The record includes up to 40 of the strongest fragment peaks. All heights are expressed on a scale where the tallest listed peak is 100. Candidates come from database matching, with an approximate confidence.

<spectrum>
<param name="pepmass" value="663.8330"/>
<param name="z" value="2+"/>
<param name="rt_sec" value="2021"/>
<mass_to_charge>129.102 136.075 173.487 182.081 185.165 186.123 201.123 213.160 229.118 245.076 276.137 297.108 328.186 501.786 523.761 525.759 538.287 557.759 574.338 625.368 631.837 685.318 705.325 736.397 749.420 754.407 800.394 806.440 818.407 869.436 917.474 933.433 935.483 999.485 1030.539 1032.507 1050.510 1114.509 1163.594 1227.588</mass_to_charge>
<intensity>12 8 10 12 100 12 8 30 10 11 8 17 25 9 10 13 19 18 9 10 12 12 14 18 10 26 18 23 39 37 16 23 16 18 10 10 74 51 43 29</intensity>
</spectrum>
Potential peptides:
  VLDEGKM(+15.99)KLDY (0.99)
Mods: oxidation on M7 | Elemental formula: C58H95N13O20S | Bond coverage: 8 of 10 | Precursor neutral mass: 1325.651 Da
Peak identities:
136.075,Imm-Y
182.081,y1
185.165,a2
186.123,GK internal
201.123,LD-CO internal
213.160,b2
229.118,LD internal
245.076,DE internal
276.137,KM(+15.99) internal
297.108,y2
328.186,b3
525.759,y9-CH4SO++
538.287,y4
557.759,y9++
631.837,precursor-CH4SO++
685.318,y5
749.420,y6-CH4SO
806.440,y7-CH4SO
917.474,b8
935.483,y8-CH4SO
999.485,y8
1050.510,y9-CH4SO
1114.509,y9
1163.594,y10-CH4SO
1227.588,y10

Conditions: Biological source: Homo sapiens. Sample conditions: run type: fraction series; strain: SK-N-MC expressing HLA-A*02:01; material: cells; health: Ewing sarcoma; treatment: untreated; extract: HLA class I peptides (bb7.2 immunoprecipitation); fraction: 8. The peptides went into the measurement without being digested by a protease. Recorded on Orbitrap Fusion.